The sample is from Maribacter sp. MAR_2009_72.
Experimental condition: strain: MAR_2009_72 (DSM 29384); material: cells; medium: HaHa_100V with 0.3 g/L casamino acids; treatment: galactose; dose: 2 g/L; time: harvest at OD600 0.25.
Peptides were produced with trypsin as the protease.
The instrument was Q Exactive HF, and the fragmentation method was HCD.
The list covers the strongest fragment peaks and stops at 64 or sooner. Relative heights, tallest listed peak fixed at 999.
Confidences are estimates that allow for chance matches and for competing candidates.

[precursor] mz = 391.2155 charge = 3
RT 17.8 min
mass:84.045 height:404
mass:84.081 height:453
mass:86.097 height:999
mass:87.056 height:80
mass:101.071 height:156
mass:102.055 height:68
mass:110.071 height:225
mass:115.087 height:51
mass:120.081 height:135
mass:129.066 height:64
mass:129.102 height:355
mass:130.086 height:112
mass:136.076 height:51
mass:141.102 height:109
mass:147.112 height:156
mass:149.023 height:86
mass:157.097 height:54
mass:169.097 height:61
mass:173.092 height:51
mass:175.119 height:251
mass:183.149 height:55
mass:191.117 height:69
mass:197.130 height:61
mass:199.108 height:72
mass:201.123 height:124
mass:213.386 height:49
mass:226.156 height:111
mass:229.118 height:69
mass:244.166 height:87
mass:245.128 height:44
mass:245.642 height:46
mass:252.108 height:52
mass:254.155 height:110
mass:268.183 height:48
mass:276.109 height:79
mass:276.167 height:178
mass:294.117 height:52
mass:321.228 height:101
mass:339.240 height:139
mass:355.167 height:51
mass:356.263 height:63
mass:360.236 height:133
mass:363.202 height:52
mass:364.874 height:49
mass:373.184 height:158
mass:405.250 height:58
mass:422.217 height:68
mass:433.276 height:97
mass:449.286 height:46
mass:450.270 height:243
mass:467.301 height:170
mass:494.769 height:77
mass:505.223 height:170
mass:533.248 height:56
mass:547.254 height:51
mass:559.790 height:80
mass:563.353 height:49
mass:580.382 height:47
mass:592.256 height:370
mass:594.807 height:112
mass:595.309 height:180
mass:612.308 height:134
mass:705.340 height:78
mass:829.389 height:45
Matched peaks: {"147.112": "y1+", "505.223": "y4+", "592.256": "y5+", "705.340": "y6+", "226.156": "b2+", "339.240": "b3+", "467.301": "b4+", "580.382": "b5+", "129.102": "y1-H2O+", "130.086": "y1-NH3+", "321.228": "b3-H2O+", "449.286": "b4-H2O+", "450.270": "b4-NH3+", "563.353": "b5-NH3+", "84.045": "immonium E-H2O", "84.081": "immonium K-NH3", "86.097": "immonium L/I", "87.056": "immonium N", "101.071": "immonium Q", "102.055": "immonium E"}
Candidate: KPLQLSDNEK
Confidence in the match: high
Alternative assignments: n/a
Modifications: none
Matched intensity: 53%
Cleavages seen: 6 of 9
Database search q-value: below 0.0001
From protein: Lysine--tRNA ligase (lysS, A0ABY0TZG1)
Residues the ladder does not order: K1-P2, D7-E9